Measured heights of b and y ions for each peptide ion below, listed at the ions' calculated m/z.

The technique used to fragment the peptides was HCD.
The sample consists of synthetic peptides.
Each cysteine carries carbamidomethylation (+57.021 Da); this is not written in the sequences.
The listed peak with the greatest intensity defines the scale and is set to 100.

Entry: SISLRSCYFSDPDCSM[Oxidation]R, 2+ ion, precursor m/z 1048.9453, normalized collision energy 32
175.119,8 [y1] 201.123,4 [b2] 288.155,2 [b3] 557.341,5 [b5] 569.217,12 [y4]
644.373,1 [b6] 781.297,35 [y6] 804.403,1 [b7] 967.467,3 [b8] 983.356,1 [y8]
1114.535,2 [b9] 1130.424,2 [y9] 1201.567,2 [b10] 1316.594,100 [b11] 1528.674,13 [b13]

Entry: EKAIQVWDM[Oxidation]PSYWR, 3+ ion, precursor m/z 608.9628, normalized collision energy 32
175.119,9 [y1] 258.145,5 [b2] 329.182,8 [b3] 354.677,19 [y5^2+] 361.198,7 [y2]
428.195,4 [y6^2+] 442.266,5 [b4] 485.753,1 [b8^2+] 524.262,13 [y3] 570.325,6 [b5]
578.748,2 [y8^2+] 611.294,18 [y4] 669.393,11 [b6] 692.311,1 [y10^2+] 708.346,100 [y5]
855.382,10 [y6] 970.409,13 [y7] 1156.488,4 [y8]

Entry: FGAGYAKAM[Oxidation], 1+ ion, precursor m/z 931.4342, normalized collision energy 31
205.097,6 [b2] 237.090,20 [y2] 276.134,6 [b3] 333.156,20 [b4] 365.185,100 [y3]
436.222,50 [y4] 496.219,38 [b5] 567.256,40 [b6] 599.286,20 [y5] 656.307,14 [y6]
695.351,48 [b7] 727.344,11 [y7] 766.388,100 [b8] 784.366,10 [y8]

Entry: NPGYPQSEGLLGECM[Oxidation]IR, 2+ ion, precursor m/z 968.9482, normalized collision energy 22
175.119,8 [y1] 212.103,26 [b2] 269.124,41 [b3] 288.203,1 [y2] 432.188,97 [b4]
435.238,2 [y3] 529.241,2 [b5] 595.269,11 [y4] 657.299,8 [b6] 724.312,4 [y5]
744.331,7 [b7] 753.358,80 [y13^2+] 781.333,36 [y6] 834.890,15 [y14^2+] 863.400,41 [y15^2+]
873.374,11 [b8] 894.417,20 [y7] 911.927,95 [y16^2+] 930.395,2 [b9] 1007.501,3 [y8]
1043.479,5 [b10] 1064.523,18 [y9] 1156.563,11 [b11] 1193.565,4 [y10] 1280.597,11 [y11]
1408.656,2 [y12] 1505.709,100 [y13] 1668.772,3 [y14] 1762.777,2 [b16]

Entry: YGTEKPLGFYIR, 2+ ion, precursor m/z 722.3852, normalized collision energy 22
175.119,8 [y1] 221.092,2 [b2] 322.140,5 [b3] 451.182,26 [b4] 451.266,4 [y3]
497.298,7 [y8^2+] 561.819,5 [y9^2+] 579.277,27 [b5] 598.335,2 [y4] 612.343,12 [y10^2+]
640.854,8 [y11^2+] 655.356,6 [y5] 768.440,2 [y6] 789.414,4 [b7] 865.493,100 [y7]
993.588,13 [y8] 1122.631,3 [y9] 1156.567,1 [b10] 1269.651,4 [b11]